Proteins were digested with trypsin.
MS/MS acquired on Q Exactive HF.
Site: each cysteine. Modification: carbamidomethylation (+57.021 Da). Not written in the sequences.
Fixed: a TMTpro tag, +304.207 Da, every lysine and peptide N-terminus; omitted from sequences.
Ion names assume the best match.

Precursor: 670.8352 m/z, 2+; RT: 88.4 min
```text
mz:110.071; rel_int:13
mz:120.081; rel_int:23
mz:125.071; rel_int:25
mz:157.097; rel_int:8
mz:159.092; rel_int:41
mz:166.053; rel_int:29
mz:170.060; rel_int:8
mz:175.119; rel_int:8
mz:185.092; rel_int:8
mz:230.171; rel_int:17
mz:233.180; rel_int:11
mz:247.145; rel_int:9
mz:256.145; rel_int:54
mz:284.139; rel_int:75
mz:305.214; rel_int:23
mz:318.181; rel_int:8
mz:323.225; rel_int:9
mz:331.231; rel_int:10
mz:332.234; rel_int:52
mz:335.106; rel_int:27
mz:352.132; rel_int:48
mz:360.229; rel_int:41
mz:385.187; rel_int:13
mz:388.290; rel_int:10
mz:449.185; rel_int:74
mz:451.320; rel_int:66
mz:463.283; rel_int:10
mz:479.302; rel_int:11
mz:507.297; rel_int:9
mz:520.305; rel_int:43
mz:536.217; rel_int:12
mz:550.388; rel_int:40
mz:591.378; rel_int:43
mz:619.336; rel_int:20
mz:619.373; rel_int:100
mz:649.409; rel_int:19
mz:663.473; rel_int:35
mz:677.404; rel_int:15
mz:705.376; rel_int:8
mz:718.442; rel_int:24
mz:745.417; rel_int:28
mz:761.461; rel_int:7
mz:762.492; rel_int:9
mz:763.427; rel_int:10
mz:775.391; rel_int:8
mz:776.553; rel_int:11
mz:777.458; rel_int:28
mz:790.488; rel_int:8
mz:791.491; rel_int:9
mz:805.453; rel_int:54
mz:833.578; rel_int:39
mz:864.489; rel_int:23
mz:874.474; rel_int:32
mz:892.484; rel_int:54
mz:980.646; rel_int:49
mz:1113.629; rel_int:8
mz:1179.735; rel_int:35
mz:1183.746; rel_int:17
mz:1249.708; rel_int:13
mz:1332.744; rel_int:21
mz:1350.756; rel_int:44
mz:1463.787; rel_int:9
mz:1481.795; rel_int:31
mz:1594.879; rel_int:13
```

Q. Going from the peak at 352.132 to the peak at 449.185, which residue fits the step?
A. Spacing 97.053 -> proline (P), residue mass 97.053.

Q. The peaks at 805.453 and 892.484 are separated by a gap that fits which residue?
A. The observed gap, 87.031, agrees with the residue mass of serine (S), 87.032.

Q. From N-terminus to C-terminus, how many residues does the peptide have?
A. Peptide length = 9 residues.

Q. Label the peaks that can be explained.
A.
159.092 → immonium W
166.053 → y1
305.214 → whole tag
352.132 → y2
385.187 → y3-CH4SO
449.185 → y3
463.283 → b2
520.305 → b3
536.217 → y4
591.378 → a4
619.373 → b4
777.458 → a5
805.453 → b5
864.489 → a6
874.474 → b6-H2O
892.484 → b6

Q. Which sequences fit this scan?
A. GTGVWSPWM[Oxidation] 0.99

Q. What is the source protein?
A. Arylsulfatase B (Arsb, P50430), residues 520 to 528.